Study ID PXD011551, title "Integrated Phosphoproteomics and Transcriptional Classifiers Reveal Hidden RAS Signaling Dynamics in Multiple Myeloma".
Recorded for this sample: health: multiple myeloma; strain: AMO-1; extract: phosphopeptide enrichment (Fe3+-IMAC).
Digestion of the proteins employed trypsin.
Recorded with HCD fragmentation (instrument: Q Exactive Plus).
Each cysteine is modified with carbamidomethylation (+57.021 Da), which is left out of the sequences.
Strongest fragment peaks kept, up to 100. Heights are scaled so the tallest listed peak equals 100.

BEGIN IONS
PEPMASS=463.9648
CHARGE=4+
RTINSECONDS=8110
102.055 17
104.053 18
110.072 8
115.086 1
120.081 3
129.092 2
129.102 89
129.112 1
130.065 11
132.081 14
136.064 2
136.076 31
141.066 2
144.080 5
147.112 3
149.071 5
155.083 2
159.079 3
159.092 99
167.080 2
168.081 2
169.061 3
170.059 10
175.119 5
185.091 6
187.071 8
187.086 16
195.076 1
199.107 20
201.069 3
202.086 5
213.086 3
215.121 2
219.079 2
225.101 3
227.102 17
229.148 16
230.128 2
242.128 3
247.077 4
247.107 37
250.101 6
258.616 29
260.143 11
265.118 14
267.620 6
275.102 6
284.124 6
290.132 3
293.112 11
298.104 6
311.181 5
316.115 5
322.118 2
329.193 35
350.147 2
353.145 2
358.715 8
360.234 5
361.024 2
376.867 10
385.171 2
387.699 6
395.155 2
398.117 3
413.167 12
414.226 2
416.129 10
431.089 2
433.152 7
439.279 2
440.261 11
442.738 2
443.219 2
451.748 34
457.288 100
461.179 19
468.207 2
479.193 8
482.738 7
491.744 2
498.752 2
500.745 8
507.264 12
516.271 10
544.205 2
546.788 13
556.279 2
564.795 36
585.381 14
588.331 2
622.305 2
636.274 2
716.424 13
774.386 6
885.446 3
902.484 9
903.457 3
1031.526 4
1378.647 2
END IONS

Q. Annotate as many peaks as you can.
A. y1 = 147.112, y3 = 360.234, y4 = 457.288, y4^2 = 229.148, y5 = 585.381, y6 = 716.424, y6^2 = 358.715, y8 = 902.484, y8^2 = 451.748, y9 = 1031.526, y9^2 = 516.271, y10^2 = 564.795, y10^3 = 376.867, y11^2 = 622.305, b2 = 293.112, b3 = 479.193, y1-18 = 129.102, y4-18 = 439.279, y4-17 = 440.261, y7-18^2 = 414.226, y8-18^2 = 442.738, y9-18^2 = 507.264, y10-17^2 = 556.279, b2-18 = 275.102, b3-18 = 461.179, a1 = 102.055, a2 = 265.118, int. PG = 155.083, int. EG-18 = 169.061, int. DP-28 = 185.091, int. EG = 187.071, int. PE-28 = 199.107, int. DP = 213.086, int. MD-28 = 219.079, int. PE = 227.102, int. MD = 247.077, int. MK = 260.143, int. PEG = 284.124, int. EGE-18 = 298.104, int. PGR = 311.181, int. EGE = 316.115, int. YW = 350.147, int. PEGE = 413.167, int. WMD = 433.152, int. PEGEM = 544.205, M immonium = 104.053, R immonium = 129.112, Y immonium = 136.076, W immonium = 159.092

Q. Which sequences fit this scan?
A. EYWMDPEGEMKPGRK
Probability correct: 99%

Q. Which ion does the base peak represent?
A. The identity of the m/z 457.288 peak is y4: the last 4 residues (PGRK), charge 1+.

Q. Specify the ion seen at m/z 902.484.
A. The peak at m/z 902.484 is y8: the last 8 residues (GEMKPGRK), charge 1+.

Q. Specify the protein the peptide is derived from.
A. Activated RNA polymerase II transcriptional coactivator p15 (SUB1, P53999), residues 87 to 101.